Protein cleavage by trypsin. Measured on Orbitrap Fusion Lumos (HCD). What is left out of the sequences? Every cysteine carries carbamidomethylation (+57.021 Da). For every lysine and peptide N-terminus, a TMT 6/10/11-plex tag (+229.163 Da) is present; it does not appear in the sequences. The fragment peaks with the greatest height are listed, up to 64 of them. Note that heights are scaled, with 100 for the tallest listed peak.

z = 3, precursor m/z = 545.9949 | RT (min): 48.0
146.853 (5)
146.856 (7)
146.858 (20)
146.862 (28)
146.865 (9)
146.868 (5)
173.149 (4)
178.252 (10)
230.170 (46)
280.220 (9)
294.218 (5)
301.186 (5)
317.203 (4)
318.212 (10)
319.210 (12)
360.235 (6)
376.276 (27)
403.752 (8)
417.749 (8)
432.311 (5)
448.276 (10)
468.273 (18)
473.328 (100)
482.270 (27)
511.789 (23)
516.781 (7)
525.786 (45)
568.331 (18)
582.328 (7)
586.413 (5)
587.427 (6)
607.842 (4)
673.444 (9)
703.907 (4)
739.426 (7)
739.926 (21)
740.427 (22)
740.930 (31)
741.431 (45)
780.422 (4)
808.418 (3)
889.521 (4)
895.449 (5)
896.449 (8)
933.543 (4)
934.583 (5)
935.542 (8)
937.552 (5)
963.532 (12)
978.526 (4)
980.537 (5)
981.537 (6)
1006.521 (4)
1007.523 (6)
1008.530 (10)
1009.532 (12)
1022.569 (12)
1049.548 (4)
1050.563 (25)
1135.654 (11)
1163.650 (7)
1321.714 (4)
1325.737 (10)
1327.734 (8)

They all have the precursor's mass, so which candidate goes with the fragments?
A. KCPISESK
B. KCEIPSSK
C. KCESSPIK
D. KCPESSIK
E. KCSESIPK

E fits best. Series b and y, matched ions: 5 for A, 5 for B, 11 for C, 5 for D and 15 for E.

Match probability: 99%
Peaks accounted for:
  376.28 y1
  473.33 y2
  586.41 y3
  673.44 y4
  889.52 y6
  1049.55 y7
  587.43 b1
  294.22 b1 2+
  417.75 b3 2+
  963.53 b4
  482.27 b4 2+
  1050.56 b5
  525.79 b5 2+
  1163.65 b6
  582.33 b6 2+
  516.78 b5-H2O 2+
  935.54 a4
  1022.57 a5
  1135.65 a6
  230.17 whole tag